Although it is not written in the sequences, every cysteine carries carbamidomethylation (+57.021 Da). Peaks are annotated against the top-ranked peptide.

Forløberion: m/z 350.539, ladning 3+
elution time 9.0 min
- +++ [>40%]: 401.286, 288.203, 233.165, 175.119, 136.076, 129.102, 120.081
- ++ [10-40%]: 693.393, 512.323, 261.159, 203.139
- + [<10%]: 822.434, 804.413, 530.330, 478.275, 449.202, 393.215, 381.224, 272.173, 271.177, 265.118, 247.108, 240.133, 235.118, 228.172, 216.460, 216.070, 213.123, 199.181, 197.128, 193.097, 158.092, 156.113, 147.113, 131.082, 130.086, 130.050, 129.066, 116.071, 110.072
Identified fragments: y1 at 175.119 | y2 at 288.203 | y3 at 401.286 | y4 at 530.330 | y5 at 693.393 | y6 at 822.434 | b2 at 228.172 | y1-NH3 at 158.092 | y2-NH3 at 271.177 | y4-H2O at 512.323 | Y immonium at 136.076
Rank 1: VKEYELLR
Match confidence: firm
Monoisotopic mass: 1048.5917 Da
Intensity explained: 37%
Species: Brachypodium distachyon
Observed mass: 1048.595 Da
Stretches of unproven order: V1-K2

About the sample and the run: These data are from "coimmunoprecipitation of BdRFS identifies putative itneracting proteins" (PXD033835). organism=Brachypodium distachyon. Recorded for this sample: material: leaf; health: healthy; extract: co-immunoprecipitation eluate, in-gel trypsin digest. Digestion enzyme: trypsin. Measured on Q Exactive HF (HCD).